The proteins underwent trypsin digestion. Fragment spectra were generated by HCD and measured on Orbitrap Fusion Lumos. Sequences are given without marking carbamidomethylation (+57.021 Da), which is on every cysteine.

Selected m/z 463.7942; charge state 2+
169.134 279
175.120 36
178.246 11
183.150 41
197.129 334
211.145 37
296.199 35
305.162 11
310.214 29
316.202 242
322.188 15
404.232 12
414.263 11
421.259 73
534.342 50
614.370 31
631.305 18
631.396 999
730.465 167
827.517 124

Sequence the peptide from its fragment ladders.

The precursor ion at m/z 463.7942 carries charge 2+, so its neutral mass is 925.574 Da.

In the y series, reading runs from the C-terminus and begins at water plus a proton (19.018):
y1 175.120: +156.102 = R
y2 322.188: +147.068 = F
y3 421.259: +99.071 = V
y4 534.342: +113.083 = L/I
y5 631.396: +97.054 = P
y6 730.465: +99.069 = V
y7 827.517: +97.052 = P
MH+ - last y ion: 99.06 = V

b series (read from the N-terminus; start 1.007, a proton):
b2 197.129: +196.122 = a gap that fits P + V (order open)
b3 296.199: +99.070 = V

The peptide that matches is VPVPIVFR, with a calculated mass of 925.575 Da. Telling L from I takes more than these masses.

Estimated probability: 99%
Assignments: 169.13 (a2) | 175.12 (y1) | 183.15 (int(PI-CO)) | 197.13 (b2) | 211.15 (int(PI)) | 296.20 (b3) | 305.16 (y2-NH3) | 310.21 (int(VPI)) | 316.20 (y5^2) | 322.19 (y2) | 404.23 (y3-NH3) | 414.26 (y7^2) | 421.26 (y3) | 534.34 (y4) | 614.37 (y5-NH3) | 631.40 (y5) | 730.47 (y6) | 827.52 (y7)